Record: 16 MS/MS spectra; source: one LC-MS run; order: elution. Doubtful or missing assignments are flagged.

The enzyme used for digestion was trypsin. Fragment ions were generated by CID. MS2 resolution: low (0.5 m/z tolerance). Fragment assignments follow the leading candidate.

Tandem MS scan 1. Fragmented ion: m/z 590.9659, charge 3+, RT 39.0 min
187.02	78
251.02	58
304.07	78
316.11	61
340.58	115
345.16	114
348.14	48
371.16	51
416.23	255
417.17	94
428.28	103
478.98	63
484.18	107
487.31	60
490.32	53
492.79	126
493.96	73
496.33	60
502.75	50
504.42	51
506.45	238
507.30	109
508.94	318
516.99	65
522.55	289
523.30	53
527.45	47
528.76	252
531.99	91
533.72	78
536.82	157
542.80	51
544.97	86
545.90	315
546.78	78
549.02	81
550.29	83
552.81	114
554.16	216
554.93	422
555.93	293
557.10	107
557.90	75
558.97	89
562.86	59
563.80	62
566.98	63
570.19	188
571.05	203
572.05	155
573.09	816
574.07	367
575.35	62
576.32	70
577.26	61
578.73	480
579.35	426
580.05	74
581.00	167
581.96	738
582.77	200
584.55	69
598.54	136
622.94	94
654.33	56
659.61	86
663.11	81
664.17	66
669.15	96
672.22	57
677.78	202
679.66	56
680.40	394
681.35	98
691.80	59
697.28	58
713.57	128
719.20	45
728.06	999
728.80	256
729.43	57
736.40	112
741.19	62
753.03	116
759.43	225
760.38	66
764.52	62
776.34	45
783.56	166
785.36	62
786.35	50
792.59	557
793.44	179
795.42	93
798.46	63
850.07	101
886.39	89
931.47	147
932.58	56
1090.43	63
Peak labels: 345.16 is y_3 +AVR, 416.23 is y_4 +A, 579.35 is y_5 +Y, 680.40 is y_6 +T, 622.94 is y_12++, 728.06 is y_14++ +PI, 792.59 is y_15++ +E, 528.76 is y_15+++, 850.07 is y_16++ +D, 187.02 is b_2 +AD, 316.11 is b_3 +E, 496.33 is b_10++, 545.90 is b_11++ +V, 677.78 is b_13++ +TY, 713.57 is b_14++ +A, 798.46 is b_16++ +AV, 886.39 is b_9-H2O, 536.82 is b_11-H2O++, 417.17 is y_4 13C, 681.35 is y_6 13C
First choice: ADEPIHPGSSVTYAAVR selected as M+1 [high, 99%]

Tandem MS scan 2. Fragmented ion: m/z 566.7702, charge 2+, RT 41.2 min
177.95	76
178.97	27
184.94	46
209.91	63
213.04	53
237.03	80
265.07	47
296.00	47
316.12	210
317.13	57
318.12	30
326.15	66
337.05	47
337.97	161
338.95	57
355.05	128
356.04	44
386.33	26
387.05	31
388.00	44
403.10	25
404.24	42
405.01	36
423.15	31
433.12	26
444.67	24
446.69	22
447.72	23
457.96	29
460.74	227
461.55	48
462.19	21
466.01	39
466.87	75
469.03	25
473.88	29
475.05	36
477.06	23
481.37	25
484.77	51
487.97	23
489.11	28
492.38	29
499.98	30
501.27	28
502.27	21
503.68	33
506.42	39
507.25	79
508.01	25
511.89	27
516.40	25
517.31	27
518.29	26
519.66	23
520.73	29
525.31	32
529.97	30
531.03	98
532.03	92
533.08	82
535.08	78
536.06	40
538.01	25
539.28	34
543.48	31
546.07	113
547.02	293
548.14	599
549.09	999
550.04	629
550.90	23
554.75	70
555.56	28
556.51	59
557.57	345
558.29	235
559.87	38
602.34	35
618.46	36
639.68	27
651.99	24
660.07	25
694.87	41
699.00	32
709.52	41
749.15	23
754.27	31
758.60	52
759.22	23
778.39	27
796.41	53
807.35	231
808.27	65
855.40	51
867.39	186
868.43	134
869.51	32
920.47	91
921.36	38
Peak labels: 433.12 is y_3 +EER, 546.07 is y_4 +L, 355.05 is y_5++ +Y, 796.41 is y_6 +S, 867.39 is y_7 +A, 265.07 is b_2 +TY, 423.15 is b_4 +AS, 778.39 is y_6-H2O, 237.03 is a_2, 557.57 is prec-H2O++, 868.43 is y_7 13C
First choice: TYASYLEER selected as M+1 [low, 40%]

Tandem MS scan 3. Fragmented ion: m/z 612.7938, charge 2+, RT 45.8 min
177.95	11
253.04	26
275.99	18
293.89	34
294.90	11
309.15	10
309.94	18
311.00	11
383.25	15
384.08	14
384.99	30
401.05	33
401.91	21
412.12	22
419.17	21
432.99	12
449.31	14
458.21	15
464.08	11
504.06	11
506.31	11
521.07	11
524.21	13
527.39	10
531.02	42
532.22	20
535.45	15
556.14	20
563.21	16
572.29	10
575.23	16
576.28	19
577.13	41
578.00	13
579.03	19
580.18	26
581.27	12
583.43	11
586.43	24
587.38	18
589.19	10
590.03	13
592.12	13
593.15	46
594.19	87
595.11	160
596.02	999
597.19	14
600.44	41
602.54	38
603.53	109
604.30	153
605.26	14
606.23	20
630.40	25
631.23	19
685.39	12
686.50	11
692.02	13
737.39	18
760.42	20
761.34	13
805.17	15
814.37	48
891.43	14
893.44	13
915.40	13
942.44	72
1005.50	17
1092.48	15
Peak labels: 419.17 is y_4, 760.42 is y_7 +DLL, 401.05 is y_4-H2O, 603.53 is prec-H2O++
First choice: MSNMDLLTGNK selected as M+1 [fairly high, 85%]

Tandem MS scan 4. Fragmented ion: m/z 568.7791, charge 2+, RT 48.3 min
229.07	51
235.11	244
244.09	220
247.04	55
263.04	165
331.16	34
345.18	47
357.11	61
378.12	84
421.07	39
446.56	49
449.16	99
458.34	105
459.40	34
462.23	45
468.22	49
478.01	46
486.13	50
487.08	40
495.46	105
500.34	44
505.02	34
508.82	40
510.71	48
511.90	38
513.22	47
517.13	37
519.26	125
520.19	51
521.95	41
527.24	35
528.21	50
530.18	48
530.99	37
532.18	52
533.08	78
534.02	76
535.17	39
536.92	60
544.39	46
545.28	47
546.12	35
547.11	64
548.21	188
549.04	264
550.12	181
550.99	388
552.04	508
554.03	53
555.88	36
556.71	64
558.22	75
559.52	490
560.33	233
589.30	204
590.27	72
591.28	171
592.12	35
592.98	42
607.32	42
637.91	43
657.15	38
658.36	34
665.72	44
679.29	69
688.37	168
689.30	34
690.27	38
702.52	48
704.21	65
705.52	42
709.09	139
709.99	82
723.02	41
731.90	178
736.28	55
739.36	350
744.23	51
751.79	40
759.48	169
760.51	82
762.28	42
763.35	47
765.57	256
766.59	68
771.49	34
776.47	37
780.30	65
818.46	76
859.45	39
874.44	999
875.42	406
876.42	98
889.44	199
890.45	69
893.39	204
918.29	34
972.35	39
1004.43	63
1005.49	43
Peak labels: 331.16 is y_3 +IAK, 462.23 is y_4 +M, 591.28 is y_5 +E, 818.46 is y_7 +NL, 889.44 is y_8 +A, 1004.43 is y_9 +D, 247.04 is b_2 +MD, 545.28 is b_5 +ANL, 918.29 is b_8 +EMI, 229.07 is b_2-H2O, 527.24 is b_5-H2O, 528.21 is b_5-NH3, 559.52 is prec-H2O++, 592.12 is y_5 13C, 1005.49 is y_9 13C
First choice: MDANLEMIAK selected as M+1 [fairly high, 90%]

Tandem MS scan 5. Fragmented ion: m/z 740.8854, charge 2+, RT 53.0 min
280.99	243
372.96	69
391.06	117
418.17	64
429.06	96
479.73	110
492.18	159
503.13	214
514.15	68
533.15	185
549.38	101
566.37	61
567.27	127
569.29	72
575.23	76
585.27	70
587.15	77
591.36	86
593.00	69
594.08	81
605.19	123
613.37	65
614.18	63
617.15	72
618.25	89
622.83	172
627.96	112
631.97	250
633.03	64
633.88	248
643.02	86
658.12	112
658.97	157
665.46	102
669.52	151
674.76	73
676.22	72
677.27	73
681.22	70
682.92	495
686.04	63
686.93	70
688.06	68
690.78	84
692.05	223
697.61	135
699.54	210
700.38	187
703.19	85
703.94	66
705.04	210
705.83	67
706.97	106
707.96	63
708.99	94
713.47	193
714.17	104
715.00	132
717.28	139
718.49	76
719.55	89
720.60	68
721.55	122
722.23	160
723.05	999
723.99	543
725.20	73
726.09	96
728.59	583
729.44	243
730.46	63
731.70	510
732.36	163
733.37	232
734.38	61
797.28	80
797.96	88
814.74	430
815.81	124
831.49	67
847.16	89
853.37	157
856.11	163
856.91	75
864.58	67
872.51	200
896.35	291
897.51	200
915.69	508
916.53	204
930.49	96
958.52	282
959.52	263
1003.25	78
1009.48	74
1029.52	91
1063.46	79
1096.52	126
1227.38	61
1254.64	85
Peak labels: 418.17 is y_4, 533.15 is y_5 +D, 733.37 is y_7 +TV, 896.35 is y_8 +Y, 1009.48 is y_9 +L, 1096.52 is y_10 +S, 1254.64 is y_12 +SA, 627.96 is y_12++, 585.27 is b_6, 1063.46 is b_10, 567.27 is b_6-H2O, 831.49 is b_8-H2O, 930.49 is b_9-H2O, 731.70 is prec-H2O++, 734.38 is y_7 13C, 897.51 is y_8 13C
First choice: LLSASLYTVDGGER [fairly high, 90%]

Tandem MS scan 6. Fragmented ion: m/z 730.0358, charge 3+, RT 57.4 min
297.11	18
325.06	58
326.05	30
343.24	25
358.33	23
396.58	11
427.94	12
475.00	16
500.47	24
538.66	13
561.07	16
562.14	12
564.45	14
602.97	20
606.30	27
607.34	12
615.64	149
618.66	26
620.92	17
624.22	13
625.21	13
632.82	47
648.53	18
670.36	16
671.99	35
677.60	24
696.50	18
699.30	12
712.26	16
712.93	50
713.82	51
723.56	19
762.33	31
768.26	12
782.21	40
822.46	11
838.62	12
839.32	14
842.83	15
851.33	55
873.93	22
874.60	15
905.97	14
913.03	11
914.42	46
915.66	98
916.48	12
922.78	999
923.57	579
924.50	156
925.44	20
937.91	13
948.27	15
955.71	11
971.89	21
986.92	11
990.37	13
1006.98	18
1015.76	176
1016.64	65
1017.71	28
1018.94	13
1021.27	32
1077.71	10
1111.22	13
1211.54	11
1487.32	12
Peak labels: 358.33 is y_3 +PNK, 762.33 is y_6 +EFQ, 602.97 is y_9++ +QQW, 782.21 is y_12++ +DKD, 873.93 is y_14++ +AL, 922.78 is y_15++ +P, 615.64 is y_15+++, 971.89 is y_16++ +V, 1015.76 is y_17++ +S, 677.60 is y_17+++, 343.24 is b_4, 712.93 is b_13++, 851.33 is b_15++ +EF, 606.30 is b_7-H2O, 607.34 is b_7-H2O 13C
First choice: GVSVPALDKDQQWEFQPNK selected as M+2 [high, 99%]

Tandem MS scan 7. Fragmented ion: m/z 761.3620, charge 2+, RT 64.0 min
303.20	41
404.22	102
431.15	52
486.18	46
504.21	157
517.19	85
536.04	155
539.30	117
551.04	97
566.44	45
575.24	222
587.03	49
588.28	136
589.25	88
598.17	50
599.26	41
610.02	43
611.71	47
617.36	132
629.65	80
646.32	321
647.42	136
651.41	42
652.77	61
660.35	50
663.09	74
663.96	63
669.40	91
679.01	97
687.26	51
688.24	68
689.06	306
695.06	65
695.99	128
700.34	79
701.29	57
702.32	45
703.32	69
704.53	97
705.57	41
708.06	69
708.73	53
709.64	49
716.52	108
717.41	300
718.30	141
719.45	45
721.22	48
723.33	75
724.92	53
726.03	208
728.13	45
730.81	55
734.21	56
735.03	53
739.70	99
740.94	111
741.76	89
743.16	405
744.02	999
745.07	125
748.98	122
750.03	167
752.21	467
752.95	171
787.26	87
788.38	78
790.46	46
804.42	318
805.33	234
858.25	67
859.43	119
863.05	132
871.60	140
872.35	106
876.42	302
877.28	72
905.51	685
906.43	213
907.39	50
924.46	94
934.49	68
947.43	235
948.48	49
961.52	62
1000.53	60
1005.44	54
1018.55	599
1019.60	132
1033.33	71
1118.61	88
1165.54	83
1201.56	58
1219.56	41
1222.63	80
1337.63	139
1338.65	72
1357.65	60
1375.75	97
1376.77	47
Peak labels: 575.24 is y_8, 646.32 is y_9 +A, 717.41 is y_10 +A, 859.43 is y_12 +AA, 734.21 is b_7, 805.33 is b_8 +A, 876.42 is b_9 +A, 947.43 is b_10 +A, 1375.75 is b_16, 431.15 is b_4-H2O, 787.26 is b_8-H2O, 1357.65 is b_16-H2O, 752.21 is prec-H2O++, 647.42 is y_9 13C, 718.30 is y_10 13C, 877.28 is b_9 13C, 948.48 is b_10 13C, 1376.77 is b_16 13C
First choice: FTAEDVAAAAGGATAAGA [fairly high, 90%]

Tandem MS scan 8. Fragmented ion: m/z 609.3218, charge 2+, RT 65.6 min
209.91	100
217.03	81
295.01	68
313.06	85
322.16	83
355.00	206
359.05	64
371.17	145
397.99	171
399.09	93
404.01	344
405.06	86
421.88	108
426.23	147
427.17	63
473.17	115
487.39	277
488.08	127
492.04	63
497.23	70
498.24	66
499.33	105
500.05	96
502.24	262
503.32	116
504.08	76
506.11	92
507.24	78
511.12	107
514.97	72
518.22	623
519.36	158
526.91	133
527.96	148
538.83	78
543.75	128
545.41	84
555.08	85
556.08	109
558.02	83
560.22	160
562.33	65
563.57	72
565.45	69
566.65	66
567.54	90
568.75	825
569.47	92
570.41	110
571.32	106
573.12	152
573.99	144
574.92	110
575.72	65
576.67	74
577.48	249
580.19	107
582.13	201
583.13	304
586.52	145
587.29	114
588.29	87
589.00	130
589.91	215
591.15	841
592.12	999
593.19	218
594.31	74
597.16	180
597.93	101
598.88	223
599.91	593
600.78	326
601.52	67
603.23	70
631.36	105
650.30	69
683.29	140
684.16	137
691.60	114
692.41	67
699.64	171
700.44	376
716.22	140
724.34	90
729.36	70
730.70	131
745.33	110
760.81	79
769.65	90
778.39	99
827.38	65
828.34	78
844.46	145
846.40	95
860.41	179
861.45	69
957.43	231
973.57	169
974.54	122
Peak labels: 322.16 is y_2 +M(ox)R, 518.22 is y_4 +PV, 631.36 is y_5 +L, 745.33 is y_6 +N, 860.41 is y_7 +D, 973.57 is y_8 +L, 487.39 is y_8++, 473.17 is b_4, 700.44 is b_6 +NL, 683.29 is b_6-NH3, 217.03 is a_2, 599.91 is prec-H2O++, 519.36 is y_4 13C, 861.45 is y_7 13C, 974.54 is y_8 13C
First choice: MILDNLPVM(ox)R [high, 99%]

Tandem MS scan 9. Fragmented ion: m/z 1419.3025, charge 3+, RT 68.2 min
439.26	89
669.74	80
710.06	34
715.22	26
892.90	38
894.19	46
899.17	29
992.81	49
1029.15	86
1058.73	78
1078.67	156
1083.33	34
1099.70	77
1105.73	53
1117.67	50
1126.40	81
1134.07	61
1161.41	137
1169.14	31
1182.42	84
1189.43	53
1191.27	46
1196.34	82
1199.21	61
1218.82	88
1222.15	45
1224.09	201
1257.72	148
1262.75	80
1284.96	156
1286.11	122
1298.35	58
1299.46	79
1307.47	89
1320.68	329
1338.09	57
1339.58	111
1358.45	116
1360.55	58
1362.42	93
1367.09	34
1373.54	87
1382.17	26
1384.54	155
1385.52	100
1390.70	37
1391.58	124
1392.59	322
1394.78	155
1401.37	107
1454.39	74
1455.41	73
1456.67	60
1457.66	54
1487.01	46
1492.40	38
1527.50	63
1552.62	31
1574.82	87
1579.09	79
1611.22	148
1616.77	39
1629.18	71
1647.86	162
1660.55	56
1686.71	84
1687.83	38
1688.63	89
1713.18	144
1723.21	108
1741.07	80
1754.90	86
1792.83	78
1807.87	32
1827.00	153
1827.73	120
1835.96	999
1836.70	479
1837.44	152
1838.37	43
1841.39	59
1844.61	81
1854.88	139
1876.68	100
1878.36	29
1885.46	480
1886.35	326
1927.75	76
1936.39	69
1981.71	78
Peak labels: 669.74 is y_11++, 1552.62 is y_13 +VD, 1754.90 is y_15 +SD, 1284.96 is y_23++, 1320.68 is y_24++ +A, 1527.50 is y_28++, 1723.21 is y_32++, 1835.96 is y_34++ +PE, 1885.46 is y_35++ +V, 1686.71 is b_17, 1854.88 is b_19 +PA, 1392.59 is b_28-H2O++, 1078.67 is b_22++ or y_9, 1827.00 is y_34-H2O++ or a_19, 1687.83 is b_17 13C
First choice: VLSSVVPETSTTDVAEAPAADDDDDSDVDLFGEETEEEKK selected as M+1 [fairly high, 90%]

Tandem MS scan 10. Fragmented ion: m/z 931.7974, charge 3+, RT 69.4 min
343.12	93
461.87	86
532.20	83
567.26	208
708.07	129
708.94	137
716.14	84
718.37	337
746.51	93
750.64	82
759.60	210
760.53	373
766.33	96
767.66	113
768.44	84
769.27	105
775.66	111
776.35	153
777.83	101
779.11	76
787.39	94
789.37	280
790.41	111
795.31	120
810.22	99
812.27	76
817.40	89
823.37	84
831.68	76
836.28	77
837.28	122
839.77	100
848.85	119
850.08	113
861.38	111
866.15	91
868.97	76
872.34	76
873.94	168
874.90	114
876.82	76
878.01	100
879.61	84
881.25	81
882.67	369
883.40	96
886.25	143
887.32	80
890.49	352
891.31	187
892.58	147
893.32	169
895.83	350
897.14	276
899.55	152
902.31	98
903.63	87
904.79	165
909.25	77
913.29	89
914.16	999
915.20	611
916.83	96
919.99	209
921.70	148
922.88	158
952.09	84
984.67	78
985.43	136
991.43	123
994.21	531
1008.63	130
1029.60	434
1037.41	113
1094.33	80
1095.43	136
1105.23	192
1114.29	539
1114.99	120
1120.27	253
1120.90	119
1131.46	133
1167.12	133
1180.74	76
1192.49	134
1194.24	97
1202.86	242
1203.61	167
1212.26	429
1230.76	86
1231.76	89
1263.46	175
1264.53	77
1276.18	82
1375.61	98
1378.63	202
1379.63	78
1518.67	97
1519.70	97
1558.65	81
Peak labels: 532.20 is y_6, 718.37 is y_8 +DA, 789.37 is y_9 +A, 890.49 is y_10 +T, 991.43 is y_11 +T, 1120.27 is y_12 +E, 952.09 is y_20++, 1114.29 is y_23++ +PQV, 1212.26 is y_25++ +PV, 567.26 is b_6, 1192.49 is b_12, 1263.46 is b_13 +A, 1378.63 is b_14 +D, 1131.46 is b_23++, 1167.12 is b_24++ +A, 872.34 is y_10-H2O, 779.11 is b_16-H2O++, 994.21 is b_20-H2O++, 1029.60 is b_21-H2O++, 790.41 is y_9 13C, 1264.53 is b_13 13C, 1379.63 is b_14 13C
First choice: AADIPVPQVEATADPVVETTADAAAGDAK [fairly high, 90%]

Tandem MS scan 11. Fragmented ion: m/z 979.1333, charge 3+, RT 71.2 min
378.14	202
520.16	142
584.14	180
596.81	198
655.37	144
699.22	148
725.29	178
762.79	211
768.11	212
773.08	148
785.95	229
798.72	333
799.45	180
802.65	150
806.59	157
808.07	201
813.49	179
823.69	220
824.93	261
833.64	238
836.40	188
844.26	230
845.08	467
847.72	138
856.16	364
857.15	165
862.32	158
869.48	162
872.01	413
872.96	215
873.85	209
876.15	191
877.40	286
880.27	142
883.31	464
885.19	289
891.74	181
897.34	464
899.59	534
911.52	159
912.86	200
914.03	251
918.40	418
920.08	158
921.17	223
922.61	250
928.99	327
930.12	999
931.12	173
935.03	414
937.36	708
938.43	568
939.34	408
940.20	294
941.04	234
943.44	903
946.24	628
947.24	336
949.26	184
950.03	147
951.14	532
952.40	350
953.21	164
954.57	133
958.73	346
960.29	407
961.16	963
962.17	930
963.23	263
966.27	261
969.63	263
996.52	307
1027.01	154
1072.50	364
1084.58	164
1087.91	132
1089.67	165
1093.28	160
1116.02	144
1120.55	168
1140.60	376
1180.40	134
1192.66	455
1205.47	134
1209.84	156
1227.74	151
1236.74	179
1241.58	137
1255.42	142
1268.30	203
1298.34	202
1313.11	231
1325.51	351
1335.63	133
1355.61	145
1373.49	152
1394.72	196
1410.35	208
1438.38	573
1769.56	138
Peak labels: 655.37 is y_5, 883.31 is y_7 +DI, 996.52 is y_8 +L, 1192.66 is y_10 +PV, 596.81 is y_10++, 762.79 is y_13++ +SDE, 872.01 is b_16++, 1140.60 is b_21++, 1313.11 is b_24++ +NAC(cam), 1394.72 is b_25++ +Y, 911.52 is b_17-H2O++, 961.16 is b_18-H2O++
First choice: SSELVGLC(cam)HVSELSDEPVLDINAC(cam)YK selected as M+1 [fairly high, 90%]

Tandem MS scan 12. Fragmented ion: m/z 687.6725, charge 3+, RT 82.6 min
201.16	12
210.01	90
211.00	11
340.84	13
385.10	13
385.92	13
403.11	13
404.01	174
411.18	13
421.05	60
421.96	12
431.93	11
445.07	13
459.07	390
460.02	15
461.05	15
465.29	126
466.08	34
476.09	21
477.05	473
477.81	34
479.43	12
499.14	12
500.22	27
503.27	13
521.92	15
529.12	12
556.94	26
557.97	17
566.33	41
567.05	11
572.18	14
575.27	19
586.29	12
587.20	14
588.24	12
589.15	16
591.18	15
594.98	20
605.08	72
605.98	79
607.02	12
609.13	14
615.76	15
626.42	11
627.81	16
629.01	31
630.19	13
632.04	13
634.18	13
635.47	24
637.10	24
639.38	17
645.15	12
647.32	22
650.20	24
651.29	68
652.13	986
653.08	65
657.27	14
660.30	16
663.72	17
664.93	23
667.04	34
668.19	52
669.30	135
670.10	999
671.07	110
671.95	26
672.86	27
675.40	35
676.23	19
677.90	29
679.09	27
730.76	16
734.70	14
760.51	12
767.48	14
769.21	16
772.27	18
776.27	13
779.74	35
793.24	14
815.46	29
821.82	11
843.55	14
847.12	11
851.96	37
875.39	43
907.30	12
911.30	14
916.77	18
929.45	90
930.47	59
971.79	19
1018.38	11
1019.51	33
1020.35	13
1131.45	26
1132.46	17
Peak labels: 476.09 is y_4, 929.45 is y_9, 465.29 is y_9++, 1131.45 is b_10, 566.33 is b_10++, 459.07 is y_4-NH3, 677.90 is b_13-H2O++, 460.02 is y_4-NH3 13C, 930.47 is y_9 13C, 1132.46 is b_10 13C
First choice: DLMAASWNELPGSLVEEAK selected as M+1 [high, 98%]

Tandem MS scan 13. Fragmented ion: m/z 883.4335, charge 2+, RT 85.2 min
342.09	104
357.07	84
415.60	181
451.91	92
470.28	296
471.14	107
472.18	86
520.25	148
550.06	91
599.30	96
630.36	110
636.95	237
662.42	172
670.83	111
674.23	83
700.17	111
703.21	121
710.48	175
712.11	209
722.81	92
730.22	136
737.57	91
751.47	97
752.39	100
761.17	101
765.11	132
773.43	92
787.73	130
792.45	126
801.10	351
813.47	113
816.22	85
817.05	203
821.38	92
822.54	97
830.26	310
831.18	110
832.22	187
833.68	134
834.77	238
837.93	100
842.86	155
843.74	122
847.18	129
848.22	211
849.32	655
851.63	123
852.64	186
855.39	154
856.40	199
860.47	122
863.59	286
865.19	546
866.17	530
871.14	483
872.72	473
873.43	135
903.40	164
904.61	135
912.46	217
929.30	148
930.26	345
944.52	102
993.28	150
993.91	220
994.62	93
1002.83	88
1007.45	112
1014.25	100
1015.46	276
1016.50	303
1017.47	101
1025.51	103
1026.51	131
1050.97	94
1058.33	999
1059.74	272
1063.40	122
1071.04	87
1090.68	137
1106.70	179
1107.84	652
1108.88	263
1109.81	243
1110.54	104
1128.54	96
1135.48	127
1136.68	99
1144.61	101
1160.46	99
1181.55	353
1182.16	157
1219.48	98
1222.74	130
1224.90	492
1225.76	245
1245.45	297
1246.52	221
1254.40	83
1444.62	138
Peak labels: 630.36 is y_6, 873.43 is y_8 +DQ, 944.52 is y_9 +A, 1245.45 is y_12 +GPF, 357.07 is b_3 +GWL, 520.25 is b_4 +Y, 674.23 is b_6 +GP, 821.38 is b_7 +F, 1007.45 is b_9 +AD, 1135.48 is b_10 +Q, 1444.62 is b_13 +PIV, 1246.52 is y_12 13C
First choice: GWLYGPFADQPIVQSS selected as M+1 [medium, 70%]

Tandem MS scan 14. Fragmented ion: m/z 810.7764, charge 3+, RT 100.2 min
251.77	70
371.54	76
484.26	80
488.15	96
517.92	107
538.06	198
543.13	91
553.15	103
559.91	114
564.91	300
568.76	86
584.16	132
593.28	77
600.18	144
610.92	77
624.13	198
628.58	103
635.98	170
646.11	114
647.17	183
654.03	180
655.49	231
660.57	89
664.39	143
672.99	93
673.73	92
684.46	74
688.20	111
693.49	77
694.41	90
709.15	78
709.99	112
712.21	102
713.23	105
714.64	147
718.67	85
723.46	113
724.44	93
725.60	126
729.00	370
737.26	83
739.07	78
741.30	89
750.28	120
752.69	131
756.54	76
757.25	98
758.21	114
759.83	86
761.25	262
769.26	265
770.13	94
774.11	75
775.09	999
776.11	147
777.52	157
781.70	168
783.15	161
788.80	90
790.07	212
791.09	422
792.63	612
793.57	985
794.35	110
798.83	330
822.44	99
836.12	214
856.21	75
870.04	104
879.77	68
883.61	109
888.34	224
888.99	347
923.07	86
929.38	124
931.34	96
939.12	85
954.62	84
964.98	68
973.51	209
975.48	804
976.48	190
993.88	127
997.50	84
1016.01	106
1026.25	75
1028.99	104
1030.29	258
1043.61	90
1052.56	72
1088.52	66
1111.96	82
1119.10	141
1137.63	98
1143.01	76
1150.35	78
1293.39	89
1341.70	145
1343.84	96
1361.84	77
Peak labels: 664.39 is y_6, 777.52 is y_7 +I, 975.48 is y_9 +PT, 1088.52 is y_10 +L, 694.41 is y_13++ +LDA, 888.34 is y_17++, 973.51 is y_19++ +AV, 1030.29 is y_20++ +I, 484.26 is b_5, 741.30 is b_8 +AVS, 635.98 is b_13++, 1341.70 is b_14 +A, 883.61 is b_18++, 723.46 is b_8-H2O, 976.48 is y_9 13C
First choice: AADIIAVSTSLLDALPTITSATER selected as M+1 [fairly high, 90%]

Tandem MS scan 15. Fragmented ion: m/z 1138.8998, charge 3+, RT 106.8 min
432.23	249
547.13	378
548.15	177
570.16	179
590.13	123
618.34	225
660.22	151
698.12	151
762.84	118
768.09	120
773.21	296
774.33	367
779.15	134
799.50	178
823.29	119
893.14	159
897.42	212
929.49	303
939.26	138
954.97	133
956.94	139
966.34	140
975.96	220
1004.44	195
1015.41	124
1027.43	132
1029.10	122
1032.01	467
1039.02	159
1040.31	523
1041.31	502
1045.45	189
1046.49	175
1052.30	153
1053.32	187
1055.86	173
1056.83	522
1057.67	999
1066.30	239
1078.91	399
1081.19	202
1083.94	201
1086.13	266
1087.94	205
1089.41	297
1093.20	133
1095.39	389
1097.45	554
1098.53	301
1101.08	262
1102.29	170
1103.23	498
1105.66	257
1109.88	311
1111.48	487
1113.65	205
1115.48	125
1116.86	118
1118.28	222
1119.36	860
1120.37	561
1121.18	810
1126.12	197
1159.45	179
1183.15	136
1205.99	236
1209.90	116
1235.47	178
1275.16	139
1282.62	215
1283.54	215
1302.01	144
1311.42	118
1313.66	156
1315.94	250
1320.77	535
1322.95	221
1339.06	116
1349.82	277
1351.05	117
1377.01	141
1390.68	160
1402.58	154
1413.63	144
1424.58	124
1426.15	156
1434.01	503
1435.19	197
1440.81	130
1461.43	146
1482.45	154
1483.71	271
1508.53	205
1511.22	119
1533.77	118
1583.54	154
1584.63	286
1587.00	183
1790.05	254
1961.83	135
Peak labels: 432.23 is y_4, 547.13 is y_5 +D, 660.22 is y_6 +I, 773.21 is y_7 +L, 929.49 is y_9 +GV, 966.34 is y_18++, 1066.30 is y_20++ +SL, 1283.54 is y_24++, 618.34 is b_6, 1119.36 is b_11, 1583.54 is b_15, 897.42 is b_17++ +PL, 1078.91 is b_20++ +SYI, 1320.77 is b_25++, 1377.01 is b_26++ +L, 1434.01 is b_27++ +I, 1027.43 is y_10-NH3, 1482.45 is b_14 or b_28-H2O++, 548.15 is y_5 13C, 1120.37 is b_11 13C
First choice: SDALAC(cam)TEDGVYSLTPLSYILVDGVLIDGEAR selected as M+2 [fairly high, 90%]

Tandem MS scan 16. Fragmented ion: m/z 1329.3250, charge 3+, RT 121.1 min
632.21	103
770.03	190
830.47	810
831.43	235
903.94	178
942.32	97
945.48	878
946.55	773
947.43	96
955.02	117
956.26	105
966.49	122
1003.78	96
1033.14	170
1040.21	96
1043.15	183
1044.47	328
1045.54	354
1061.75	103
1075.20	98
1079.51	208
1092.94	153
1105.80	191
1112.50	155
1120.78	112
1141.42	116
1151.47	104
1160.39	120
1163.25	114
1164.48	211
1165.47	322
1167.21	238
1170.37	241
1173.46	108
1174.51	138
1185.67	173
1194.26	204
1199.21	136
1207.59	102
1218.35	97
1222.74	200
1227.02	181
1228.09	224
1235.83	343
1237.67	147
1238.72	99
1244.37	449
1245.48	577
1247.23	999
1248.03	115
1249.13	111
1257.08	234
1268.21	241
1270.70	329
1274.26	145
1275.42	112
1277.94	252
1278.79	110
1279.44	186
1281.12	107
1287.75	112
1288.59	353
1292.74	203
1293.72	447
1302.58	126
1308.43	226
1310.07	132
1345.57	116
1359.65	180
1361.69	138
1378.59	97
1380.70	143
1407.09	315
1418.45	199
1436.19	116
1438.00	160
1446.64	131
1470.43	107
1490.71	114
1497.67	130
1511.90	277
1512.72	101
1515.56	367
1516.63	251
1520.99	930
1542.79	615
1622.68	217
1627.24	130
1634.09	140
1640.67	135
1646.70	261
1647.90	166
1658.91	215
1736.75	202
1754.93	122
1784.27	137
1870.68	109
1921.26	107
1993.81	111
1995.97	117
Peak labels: 830.47 is y_8, 945.48 is y_9 +D, 1044.47 is y_10 +V, 1173.46 is y_11 +E, 1244.37 is y_12 +A, 1359.65 is y_13 +D, 1446.64 is y_14 +S, 1646.70 is y_16 +SL, 1235.83 is y_25++, 1274.26 is b_12, 1345.57 is b_13 +A, 1515.56 is b_15 +GI, 1120.78 is b_23++, 1407.09 is b_29++, 1520.99 is b_31++ +EV, 831.43 is y_8 13C, 1275.42 is b_12 13C, 1516.63 is b_15 13C, 1647.90 is y_16 13C
First choice: YDTNSAESSTFAAGIALEALAGVVSLSDAEVDPSMIGVVK selected as M+1 [very low, 35%] / YDTN(deam)SAESSTFAAGIALEALAGVVSLSDAEVDPSMIGVVK [very low, 15%]